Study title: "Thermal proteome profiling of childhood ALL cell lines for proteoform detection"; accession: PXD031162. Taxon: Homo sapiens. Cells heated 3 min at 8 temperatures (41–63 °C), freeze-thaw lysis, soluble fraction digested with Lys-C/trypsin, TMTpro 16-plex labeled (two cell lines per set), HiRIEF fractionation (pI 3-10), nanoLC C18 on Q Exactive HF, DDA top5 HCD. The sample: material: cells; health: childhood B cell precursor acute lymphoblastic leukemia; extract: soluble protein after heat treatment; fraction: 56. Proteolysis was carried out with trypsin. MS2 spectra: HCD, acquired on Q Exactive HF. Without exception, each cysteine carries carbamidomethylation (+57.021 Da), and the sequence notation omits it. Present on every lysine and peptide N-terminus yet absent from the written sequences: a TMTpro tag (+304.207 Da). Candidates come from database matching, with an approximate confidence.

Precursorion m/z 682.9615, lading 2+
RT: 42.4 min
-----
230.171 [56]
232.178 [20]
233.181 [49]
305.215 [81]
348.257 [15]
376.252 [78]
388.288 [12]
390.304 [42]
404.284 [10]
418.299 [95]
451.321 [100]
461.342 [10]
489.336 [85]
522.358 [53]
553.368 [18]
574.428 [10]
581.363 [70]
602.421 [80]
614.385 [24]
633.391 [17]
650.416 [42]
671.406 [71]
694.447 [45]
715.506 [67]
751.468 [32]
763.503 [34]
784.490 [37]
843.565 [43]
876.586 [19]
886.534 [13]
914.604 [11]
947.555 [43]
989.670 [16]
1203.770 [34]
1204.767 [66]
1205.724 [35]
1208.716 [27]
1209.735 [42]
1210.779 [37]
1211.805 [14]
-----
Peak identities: y1 +K 451.321, y2 +A 522.358, y3 +Q 650.416, y4 +L 763.503, y5 +L 876.586, y6 +L 989.670, b1 +A 376.252, b2 +L 489.336, b3 +L 602.421, b4 +L 715.506, b5 +Q 843.565, b6 +A 914.604, y3-NH3 633.391, a1 348.257, a2 461.342, a3 574.428, intact tag 305.215
Best hit: ALLLQAK
Reliability: firm
Molecular formula: C51[13C]14H115N11[15N]4O15
Calculated monoisotopic mass: 1363.9048 Da
Share of listed intensity explained: 46%
Precursor neutral mass: 1363.908 Da
Order not fixed by the main ion series: none